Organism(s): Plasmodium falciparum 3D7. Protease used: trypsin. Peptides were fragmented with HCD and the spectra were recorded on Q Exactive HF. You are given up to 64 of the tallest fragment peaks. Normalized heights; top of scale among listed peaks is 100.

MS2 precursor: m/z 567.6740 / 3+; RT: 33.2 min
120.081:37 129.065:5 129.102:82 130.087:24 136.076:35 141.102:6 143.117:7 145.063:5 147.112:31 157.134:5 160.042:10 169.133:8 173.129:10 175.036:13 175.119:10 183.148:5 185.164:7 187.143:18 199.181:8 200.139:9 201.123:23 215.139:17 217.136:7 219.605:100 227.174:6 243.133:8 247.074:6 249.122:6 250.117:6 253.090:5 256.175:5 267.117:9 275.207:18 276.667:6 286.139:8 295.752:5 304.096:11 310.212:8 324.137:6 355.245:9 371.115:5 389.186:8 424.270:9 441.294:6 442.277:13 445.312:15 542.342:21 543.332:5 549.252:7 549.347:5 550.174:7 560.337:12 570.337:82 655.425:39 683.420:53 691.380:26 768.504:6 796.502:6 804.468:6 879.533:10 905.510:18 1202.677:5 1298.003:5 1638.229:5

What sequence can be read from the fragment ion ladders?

The neutral mass of the precursor (m/z 567.6740, 3+) is 1700.000 Da.

In the y series, reading runs from the C-terminus and begins at water plus a proton (19.018):
y1 147.112: +128.094 = K
y2 275.207: +128.095 = K
y4 445.312: +170.105 = a gap that could be A + V, or G + L/I
y5 560.337: +115.025 = D
y6 691.380: +131.043 = M
y7 804.468: +113.088 = L/I
y8 905.510: +101.042 = T
MH+ exceeds the last y ion by 795.50, corresponding to a gap, left open

b ions read from the N-terminal end; the starting point is a proton (1.007):
b2 256.175: +255.168 = a gap that could be R + V
b3 355.245: +99.070 = V
b4 442.277: +87.032 = S
b5 570.337: +128.060 = Q
b6 683.420: +113.083 = L/I
b7 796.502: +113.082 = L/I

Putting the steps together: {255.168}VSQLLTLMD{170.105}KK. This is not a full sequence. Each L may be isoleucine.

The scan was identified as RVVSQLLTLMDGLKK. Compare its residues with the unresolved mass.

RV accounts for the 255.168 gap (calc. 255.170).
GL accounts for the 170.105 gap (calc. 170.106).
Its calculated mass is 1700.002 Da, and the precursor gives 1700.000.

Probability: 0.99
Annotated peaks: {"y1-18": 129.102, "b5": 570.337, "b6": 683.420, "a6": 655.425, "b2-17(2+)": 120.081, "y1": 147.112, "y6": 691.380, "y1-17": 130.087, "a5": 542.342, "y8": 905.510, "y2": 275.207, "y4": 445.312, "b4": 442.277, "y5": 560.337, "MDG internal": 304.096, "b8-18": 879.533, "b3": 355.245, "b4-18": 424.270, "DGL internal": 286.139, "a7": 768.504, "y7": 804.468, "b5-18(2+)": 276.667, "b7": 796.502, "b2": 256.175}